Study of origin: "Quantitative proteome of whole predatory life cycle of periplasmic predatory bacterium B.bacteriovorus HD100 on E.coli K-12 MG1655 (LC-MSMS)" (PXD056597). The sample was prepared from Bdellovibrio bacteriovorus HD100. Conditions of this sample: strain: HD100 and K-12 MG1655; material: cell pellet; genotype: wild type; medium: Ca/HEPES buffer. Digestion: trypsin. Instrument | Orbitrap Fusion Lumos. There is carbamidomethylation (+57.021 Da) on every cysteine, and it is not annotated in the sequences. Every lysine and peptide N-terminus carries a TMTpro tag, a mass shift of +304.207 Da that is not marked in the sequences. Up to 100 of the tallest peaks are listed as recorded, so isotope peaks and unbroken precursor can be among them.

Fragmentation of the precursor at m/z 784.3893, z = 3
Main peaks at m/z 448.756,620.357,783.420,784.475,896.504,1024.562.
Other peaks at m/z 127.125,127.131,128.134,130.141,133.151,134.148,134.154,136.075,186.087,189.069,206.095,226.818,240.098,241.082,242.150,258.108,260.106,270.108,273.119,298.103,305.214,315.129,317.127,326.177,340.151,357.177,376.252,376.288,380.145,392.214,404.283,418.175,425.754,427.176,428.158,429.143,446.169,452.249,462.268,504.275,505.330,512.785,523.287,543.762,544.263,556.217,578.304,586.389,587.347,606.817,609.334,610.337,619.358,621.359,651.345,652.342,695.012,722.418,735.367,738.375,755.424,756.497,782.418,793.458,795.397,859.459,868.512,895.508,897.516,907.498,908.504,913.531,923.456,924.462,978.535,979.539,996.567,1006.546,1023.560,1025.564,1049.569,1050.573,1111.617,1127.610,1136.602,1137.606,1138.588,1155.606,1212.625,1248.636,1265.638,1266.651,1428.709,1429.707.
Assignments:
  127.125 reporter ion
  127.131 reporter ion
  128.134 reporter ion
  130.141 reporter ion
  133.151 reporter ion
  134.148 reporter ion
  134.154 reporter ion
  136.075 Y immonium
  305.214 cleaved tag
  452.249 b1
  462.268 y4
  523.287 b2
  587.347 b3-CH4SO
  609.334 y5
  610.337 y5 M+1
  651.345 b3
  652.342 b3 M+1
  722.418 y6
  738.375 b4
  793.458 y7
  795.397 b5
  859.459 b6-CH4SO
  907.498 y8
  908.504 y8 M+1
  923.456 b6
  924.462 b6 M+1
  978.535 y9
  979.539 y9 M+1
  1049.569 y10
  1050.573 y10 M+1
  1136.602 y11
  1137.606 y11 M+1
  1265.638 y12
  1266.651 y12 M+1
  1428.709 y13
  1429.707 y13 M+1
Leading candidate: M(ox)AQSGQYESAANALFSLSR [high, 99%]
PTMs: oxidation on M1
Molecular formula: C94[13C]7H160N26[15N]2O34S
Theoretical neutral mass: 2350.1548 Da
Precursor error: -3.7 ppm
Matched intensity: 21%
Cleavages seen: 15 of 18
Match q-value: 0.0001
Organism: Bdellovibrio bacteriovorus
Observed mass: 2350.146 Da
Residues whose order the peaks leave open: S16-R19